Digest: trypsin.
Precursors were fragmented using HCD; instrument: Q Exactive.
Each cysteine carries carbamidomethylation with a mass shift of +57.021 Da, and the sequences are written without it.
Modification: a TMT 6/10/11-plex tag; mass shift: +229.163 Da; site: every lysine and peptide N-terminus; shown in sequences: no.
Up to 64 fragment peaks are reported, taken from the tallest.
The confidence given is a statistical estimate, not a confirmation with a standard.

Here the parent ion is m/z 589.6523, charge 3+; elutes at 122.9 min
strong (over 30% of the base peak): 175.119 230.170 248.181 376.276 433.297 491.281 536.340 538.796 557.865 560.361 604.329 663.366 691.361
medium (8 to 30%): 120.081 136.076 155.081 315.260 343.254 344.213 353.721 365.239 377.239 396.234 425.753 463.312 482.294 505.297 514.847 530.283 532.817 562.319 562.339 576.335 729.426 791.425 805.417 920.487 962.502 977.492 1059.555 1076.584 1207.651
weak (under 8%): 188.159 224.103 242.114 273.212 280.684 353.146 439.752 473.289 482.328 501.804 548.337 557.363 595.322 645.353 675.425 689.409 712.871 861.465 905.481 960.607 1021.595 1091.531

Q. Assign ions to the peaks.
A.
175.119 → y1 +R
353.721 → y5^2
1076.584 → y9
538.796 → y9^2
344.213 → b1 +N
491.281 → b2 +F
562.319 → b3 +A
691.361 → b4 +E
689.409 → y5-17
905.481 → y7-17
962.502 → y8-17
1059.555 → y9-17
530.283 → y9-17^2
663.366 → a4
224.103 → int. PGS-18
242.114 → int. PGS
120.081 → imm. F
136.076 → imm. Y
230.170 → cleaved tag

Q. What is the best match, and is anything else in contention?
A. NFAEPGSEVYLRR [99%]

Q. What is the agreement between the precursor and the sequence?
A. Expected m/z 589.6511; deviation +2.1 ppm.

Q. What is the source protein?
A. Glycogen debranching enzyme (AGL, P35573), residues 470 to 482.

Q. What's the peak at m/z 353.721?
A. The peak at m/z 353.721 comes from y5^2, that is, the last 5 residues (VYLRR), charge 2+.

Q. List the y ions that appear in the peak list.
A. y1, y5 and y9.